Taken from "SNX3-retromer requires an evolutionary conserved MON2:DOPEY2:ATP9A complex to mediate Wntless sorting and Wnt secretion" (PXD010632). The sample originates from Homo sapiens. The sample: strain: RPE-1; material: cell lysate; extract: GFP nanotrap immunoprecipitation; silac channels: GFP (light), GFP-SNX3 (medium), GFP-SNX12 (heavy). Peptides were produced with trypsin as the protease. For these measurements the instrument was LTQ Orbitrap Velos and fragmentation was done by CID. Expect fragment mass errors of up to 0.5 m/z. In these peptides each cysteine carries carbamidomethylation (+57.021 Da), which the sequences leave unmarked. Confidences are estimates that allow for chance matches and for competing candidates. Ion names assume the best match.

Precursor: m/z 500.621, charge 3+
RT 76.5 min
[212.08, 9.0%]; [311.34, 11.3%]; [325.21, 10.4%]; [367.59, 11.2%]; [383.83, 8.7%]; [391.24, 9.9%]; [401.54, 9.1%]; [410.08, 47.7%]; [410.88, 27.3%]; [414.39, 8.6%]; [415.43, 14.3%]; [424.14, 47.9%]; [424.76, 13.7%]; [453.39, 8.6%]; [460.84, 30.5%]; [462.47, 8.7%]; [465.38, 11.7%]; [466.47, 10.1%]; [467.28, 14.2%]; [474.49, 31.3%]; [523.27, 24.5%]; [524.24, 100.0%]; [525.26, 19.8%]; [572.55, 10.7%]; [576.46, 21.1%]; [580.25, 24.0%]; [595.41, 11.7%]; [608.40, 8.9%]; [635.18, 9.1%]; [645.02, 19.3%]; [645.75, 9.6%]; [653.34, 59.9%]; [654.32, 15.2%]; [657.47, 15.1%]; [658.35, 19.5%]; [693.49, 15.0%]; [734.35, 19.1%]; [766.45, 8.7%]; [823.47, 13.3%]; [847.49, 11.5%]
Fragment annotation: 212.08 y2 +GK(+8), 311.34 y3 +V, 410.08 y4 +V, 467.28 y5 +G, 524.24 y6 +G, 653.34 y7 +E, 766.45 y8 +L, 383.83 y8++, 823.47 y9 +G, 460.84 y10++ +P, 523.27 b4, 580.25 b5 +G, 734.35 b7 +PG, 367.59 b7++, 847.49 b8 +L, 424.14 b8++, 595.41 b12++, 645.02 b13++ +V, 415.43 b8-H2O++, 525.26 y6 13C, 654.32 y7 13C
Ranked matches:
#1 VR(+10)AWGPGLEGGVVGK(+8) (prob. 99%)
Chemical formula: C55[13C]12H108N14[15N]6O18; Calculated monoisotopic mass: 1498.8375 Da; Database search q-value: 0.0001; Species: Homo sapiens; Observed mass: 1498.841 Da; Residues the ladder does not order: V1-W4, G14-K15